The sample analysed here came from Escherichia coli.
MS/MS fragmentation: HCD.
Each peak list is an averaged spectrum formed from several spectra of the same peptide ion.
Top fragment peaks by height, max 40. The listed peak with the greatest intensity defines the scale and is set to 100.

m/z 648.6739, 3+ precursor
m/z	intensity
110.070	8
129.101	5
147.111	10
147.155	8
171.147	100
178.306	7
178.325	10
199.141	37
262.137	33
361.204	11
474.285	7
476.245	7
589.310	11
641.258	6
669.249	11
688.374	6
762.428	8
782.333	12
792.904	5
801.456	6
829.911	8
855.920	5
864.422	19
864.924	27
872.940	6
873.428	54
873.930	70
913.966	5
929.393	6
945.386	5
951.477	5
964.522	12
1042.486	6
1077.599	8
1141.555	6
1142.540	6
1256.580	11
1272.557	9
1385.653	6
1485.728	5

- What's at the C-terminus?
  K (lysine).

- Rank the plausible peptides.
  VVSGGTDNHLF[Oxidation]LVDLVDK
Confidence: 0.99
Not ruled out: none found

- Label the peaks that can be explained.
  - 110.070: immonium H
- 129.101: y1-H2O+
- 147.111: y1+
- 171.147: a2+
- 199.141: b2+
- 262.137: y2+
- 361.204: y3+
- 474.285: y4+
- 589.310: y5+
- 688.374: y6+
- 801.456: y7+
- 829.911: y15++
- 864.422: y16-H2O++
- 864.924: y16-NH3++
- 873.428: y16++
- 873.930: y16++ isotope
- 913.966: y17-H2O++
- 964.522: y8+
- 1077.599: y9+

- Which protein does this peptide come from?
  Serine hydroxymethyltransferase (glyA, P0A825), residues 309 to 326.

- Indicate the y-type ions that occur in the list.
  y1, y2, y3, y4, y5, y6, y7, y8, y9, y15 and y16.